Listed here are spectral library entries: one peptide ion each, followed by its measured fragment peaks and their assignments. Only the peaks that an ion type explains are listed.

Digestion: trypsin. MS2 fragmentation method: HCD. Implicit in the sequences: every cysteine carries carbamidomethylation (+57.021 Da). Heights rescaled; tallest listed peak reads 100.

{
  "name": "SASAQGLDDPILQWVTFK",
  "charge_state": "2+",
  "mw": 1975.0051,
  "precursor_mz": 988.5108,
  "mz": [159.076, 200.102, 228.097, 246.108, 287.135, 299.134, 317.145, 395.228, 427.194, 484.215, 494.297, 680.376, 791.405, 808.434, 921.518, 1131.655, 1246.682, 1361.708, 1474.792, 1531.812, 1642.847],
  "RelativeIntensity": [22, 11, 22, 18, 14, 28, 11, 39, 10, 14, 24, 45, 35, 38, 36, 100, 38, 74, 19, 81, 15],
  "assignment": ["b2", "int. AQ", "b3-H2O", "b3", "int. SAQ", "b4-H2O", "b4", "y3", "b5-H2O", "b6-H2O", "y4", "y5", "y6-NH3", "y6", "y7", "y9", "y10", "y11", "y12", "y13", "y14-NH3"]
}
Confidence: firm, 99%

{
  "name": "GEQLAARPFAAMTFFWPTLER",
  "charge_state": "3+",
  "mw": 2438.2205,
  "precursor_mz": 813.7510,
  "mz": [159.091, 175.118, 187.071, 308.176, 315.129, 518.293, 521.276, 556.795, 598.318, 615.345, 663.834, 672.839, 726.388, 801.424, 912.946, 948.492, 970.995, 1006.513, 1041.545, 1063.055, 1063.556, 1095.560, 1112.583, 1196.608, 1215.627, 1243.624, 1326.661, 1327.657, 1344.673, 1491.741, 1638.808],
  "RelativeIntensity": [14, 10, 8, 6, 19, 6, 5, 14, 8, 100, 10, 5, 12, 68, 5, 68, 5, 20, 11, 9, 14, 30, 26, 24, 6, 12, 12, 14, 11, 7, 8],
  "assignment": ["W immonium", "y1", "b2", "y5 2+", "b3", "y4", "b10 2+", "b11 2+", "y5-NH3", "y5", "b13-H2O 2+", "b13 2+", "b7", "y6", "b16 2+", "y7", "y16 2+", "y17 2+", "b10", "y18 2+", "y18 2+ isotope", "y8", "b11", "y9", "a12", "b12", "b13-H2O", "y10", "b13", "b14", "b15"]
}
Confidence: firm, 99%

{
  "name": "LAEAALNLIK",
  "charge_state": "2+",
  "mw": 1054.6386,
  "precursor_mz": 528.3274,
  "mz": [129.102, 147.113, 157.133, 185.128, 201.087, 228.134, 260.197, 314.171, 412.255, 487.323, 600.407, 671.444, 742.481, 853.512, 871.523, 942.559],
  "RelativeIntensity": [12, 19, 74, 77, 14, 9, 11, 12, 10, 21, 22, 40, 64, 14, 100, 57],
  "assignment": ["y1-H2O", "y1", "a2", "b2", "int. AE", "int. LN", "y2", "b3", "int. ALNL", "y4", "y5", "y6", "y7", "y8-H2O", "y8", "y9"]
}
Confidence: firm, 99%

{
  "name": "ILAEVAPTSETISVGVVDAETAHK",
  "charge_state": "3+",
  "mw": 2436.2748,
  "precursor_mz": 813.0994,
  "mz": [199.180, 201.087, 227.175, 298.212, 300.155, 314.171, 413.239, 427.255, 656.335, 771.362, 870.431, 920.967, 956.485, 969.498, 1026.520, 1125.587, 1212.619, 1325.703, 1426.749],
  "RelativeIntensity": [38, 12, 39, 20, 23, 14, 17, 19, 13, 24, 31, 54, 31, 13, 100, 23, 73, 19, 17],
  "assignment": ["a2", "int. AE", "b2", "b3", "int. AEV", "int. LAE", "int. LAEV", "b4", "y6", "y7", "y8", "y18 2+", "y19 2+", "y9", "y10", "y11", "y12", "y13", "y14"]
}
Confidence: firm, 99%

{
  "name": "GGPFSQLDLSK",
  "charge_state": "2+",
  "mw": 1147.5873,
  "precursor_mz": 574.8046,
  "mz": [120.081, 129.102, 130.086, 147.113, 155.081, 212.103, 216.098, 216.134, 217.133, 234.145, 245.128, 332.160, 347.229, 444.209, 446.203, 462.256, 508.774, 517.779, 685.387, 686.372, 688.330, 703.398, 772.419, 790.430, 919.487, 937.498, 1034.551],
  "RelativeIntensity": [4, 8, 3, 7, 3, 24, 3, 3, 34, 17, 10, 4, 16, 6, 3, 16, 16, 61, 3, 7, 5, 19, 6, 100, 4, 45, 4],
  "assignment": ["F immonium", "y1-H2O", "y1-NH3", "y1", "int. GP", "b3", "int. SQ", "y2-H2O", "int. PF-CO", "y2", "int. PF", "int. PFS", "y3", "int. SQLD", "b5", "y4", "y9-H2O 2+", "y9 2+", "y6-H2O", "y6-NH3", "int. PFSQLD", "y6", "y7-H2O", "y7", "y8-H2O", "y8", "y9"]
}
Confidence: good, 90%